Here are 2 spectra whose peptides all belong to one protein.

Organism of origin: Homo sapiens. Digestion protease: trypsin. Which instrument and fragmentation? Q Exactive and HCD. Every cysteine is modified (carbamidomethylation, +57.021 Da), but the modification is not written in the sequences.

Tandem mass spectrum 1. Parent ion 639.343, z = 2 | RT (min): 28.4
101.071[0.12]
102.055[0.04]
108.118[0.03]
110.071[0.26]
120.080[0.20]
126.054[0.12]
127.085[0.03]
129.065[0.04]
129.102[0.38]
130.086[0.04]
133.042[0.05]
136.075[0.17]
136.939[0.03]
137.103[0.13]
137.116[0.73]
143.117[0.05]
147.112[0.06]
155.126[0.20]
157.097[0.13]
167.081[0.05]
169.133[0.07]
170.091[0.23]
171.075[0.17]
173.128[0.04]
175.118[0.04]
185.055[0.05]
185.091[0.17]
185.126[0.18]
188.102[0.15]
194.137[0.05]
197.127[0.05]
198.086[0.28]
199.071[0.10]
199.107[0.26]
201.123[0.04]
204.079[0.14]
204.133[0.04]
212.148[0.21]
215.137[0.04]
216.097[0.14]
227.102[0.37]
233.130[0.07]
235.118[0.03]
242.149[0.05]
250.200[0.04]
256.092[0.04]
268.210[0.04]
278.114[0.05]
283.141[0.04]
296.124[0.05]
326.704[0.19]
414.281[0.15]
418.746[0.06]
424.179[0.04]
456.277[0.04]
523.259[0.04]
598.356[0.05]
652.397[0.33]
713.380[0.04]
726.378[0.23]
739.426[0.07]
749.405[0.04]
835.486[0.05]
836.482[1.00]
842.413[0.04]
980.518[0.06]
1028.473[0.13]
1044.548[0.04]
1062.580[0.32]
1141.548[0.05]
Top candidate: QSPEPSPVTLGR(+10)
Chance of being right: 99%
Marked peaks: 836.482 (y8); 652.397 (y6); 1062.580 (y10); 198.086 (b2-H2O); 326.704 (y6(2+)); 185.126 (y1); 188.102 (a2); 216.097 (b2); 101.071 (a1); 199.071 (b2-NH3); 739.426 (y7); 418.746 (y8(2+)); 296.124 (b3-NH3); 242.149 (y2); 456.277 (y4); 102.055 (Imm-E); 424.179 (b4-H2O)

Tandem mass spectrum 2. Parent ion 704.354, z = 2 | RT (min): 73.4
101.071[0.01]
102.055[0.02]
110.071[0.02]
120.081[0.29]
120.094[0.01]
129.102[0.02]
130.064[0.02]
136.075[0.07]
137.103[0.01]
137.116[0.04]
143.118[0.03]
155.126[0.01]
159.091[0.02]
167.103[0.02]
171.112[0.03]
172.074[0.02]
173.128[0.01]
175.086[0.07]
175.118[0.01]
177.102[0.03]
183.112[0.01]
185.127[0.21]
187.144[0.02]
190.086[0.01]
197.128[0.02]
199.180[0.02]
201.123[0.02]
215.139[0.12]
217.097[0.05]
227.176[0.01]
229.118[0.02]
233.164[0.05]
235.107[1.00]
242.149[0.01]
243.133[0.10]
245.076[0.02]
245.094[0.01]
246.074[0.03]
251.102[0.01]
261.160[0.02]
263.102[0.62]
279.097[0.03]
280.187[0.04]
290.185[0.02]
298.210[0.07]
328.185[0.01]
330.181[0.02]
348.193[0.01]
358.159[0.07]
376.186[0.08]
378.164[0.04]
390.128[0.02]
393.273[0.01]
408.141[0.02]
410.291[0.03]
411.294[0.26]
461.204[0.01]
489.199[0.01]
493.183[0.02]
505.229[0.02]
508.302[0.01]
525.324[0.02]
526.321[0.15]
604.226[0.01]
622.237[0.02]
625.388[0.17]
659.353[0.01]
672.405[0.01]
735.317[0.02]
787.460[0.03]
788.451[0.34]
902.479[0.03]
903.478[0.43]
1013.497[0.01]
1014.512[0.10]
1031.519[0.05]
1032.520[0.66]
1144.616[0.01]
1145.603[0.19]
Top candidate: DFIEDYVDILR(+10)
Chance of being right: 99%
Marked peaks: 235.107 (a2); 1032.520 (y8); 263.102 (b2); 903.478 (y7); 788.451 (y6); 120.081 (Imm-F); 411.294 (y3); 185.127 (y1); 1145.603 (y9); 625.388 (y5); 526.321 (y4); 215.139 (int(IE-CO)); 1014.512 (y8-H2O); 243.133 (int(IE)); 376.186 (b3); 298.210 (y2); 136.075 (Imm-Y); 358.159 (int(IED)); 233.164 (int(FI-CO)); 378.164 (int(DYV)); 279.097 (int(DY)); 245.076 (int(ED)); 408.141 (int(EDY)); 102.055 (Imm-E); 261.160 (int(FI)); 229.118 (int(DI)); 201.123 (int(DI-CO)); 199.180 (int(IL-CO)); 390.128 (int(EDY-H2O)); 505.229 (b4); 251.102 (int(DY-CO)); 348.193 (a3); 328.185 (int(VDI)); 245.094 (b2-H2O); 227.176 (int(IL))

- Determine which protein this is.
  Bromodomain adjacent to zinc finger domain protein 1A (BAZ1A, Q9NRL2).